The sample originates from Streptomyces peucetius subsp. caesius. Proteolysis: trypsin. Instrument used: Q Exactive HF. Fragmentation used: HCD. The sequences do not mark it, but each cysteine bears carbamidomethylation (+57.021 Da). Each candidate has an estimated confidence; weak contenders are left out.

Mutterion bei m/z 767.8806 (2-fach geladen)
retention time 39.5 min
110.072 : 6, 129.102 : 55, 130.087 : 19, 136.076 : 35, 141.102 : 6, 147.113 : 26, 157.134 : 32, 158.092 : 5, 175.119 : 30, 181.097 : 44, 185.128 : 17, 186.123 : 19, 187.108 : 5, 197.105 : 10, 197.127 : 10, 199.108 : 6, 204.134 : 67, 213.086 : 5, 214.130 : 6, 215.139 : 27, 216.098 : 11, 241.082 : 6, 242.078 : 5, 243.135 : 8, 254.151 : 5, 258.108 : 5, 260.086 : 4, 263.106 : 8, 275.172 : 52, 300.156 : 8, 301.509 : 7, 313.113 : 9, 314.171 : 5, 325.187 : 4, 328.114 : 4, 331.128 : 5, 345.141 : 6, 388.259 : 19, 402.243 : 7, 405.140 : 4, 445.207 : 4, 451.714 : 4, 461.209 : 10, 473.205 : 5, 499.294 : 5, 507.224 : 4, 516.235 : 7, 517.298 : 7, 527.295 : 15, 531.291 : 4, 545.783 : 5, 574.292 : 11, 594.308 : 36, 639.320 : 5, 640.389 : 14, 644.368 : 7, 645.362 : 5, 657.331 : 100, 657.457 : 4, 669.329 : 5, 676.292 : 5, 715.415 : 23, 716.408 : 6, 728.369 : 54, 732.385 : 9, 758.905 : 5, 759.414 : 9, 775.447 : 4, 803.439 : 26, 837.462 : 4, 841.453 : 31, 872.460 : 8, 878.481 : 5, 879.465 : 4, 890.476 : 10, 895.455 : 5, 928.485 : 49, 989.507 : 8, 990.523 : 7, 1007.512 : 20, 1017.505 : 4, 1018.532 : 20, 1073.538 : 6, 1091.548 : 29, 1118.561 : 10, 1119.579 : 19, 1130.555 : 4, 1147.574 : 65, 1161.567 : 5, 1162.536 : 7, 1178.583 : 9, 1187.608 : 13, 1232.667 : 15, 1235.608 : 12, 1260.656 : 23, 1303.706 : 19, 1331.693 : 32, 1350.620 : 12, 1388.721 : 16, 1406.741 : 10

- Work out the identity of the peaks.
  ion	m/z
imm(Y)	136.076
a2	157.134
y1-NH3	158.092
y1	175.119
b2	185.128
int. DGS-H2O	242.078
int. PVG	254.151
int. DGS	260.086
b3	300.156
int. APVG	325.187
y5	461.209
y7-H2O	639.320
y7	657.331
b7-H2O	676.292
y8	728.369
y9	841.453
y10	928.485
y11-H2O	1073.538
y11	1091.548
y12	1178.583
y13	1235.608
y14	1350.620

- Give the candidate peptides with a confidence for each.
  1) ALDGSYSLAPVGGGDR [high]
Probably co-isolated: GRLAELYSQELAGK, charge 2, m/z 767.92; its peaks: y1 147.113, y2 204.134, b2 214.130, y3 275.172, y5 517.298, b5 527.295, y7 732.385, b7 803.439, b8 890.476, y8 895.455, b9 1018.532, b10 1147.574, b11 1260.656, b12 1331.693, b13 1388.721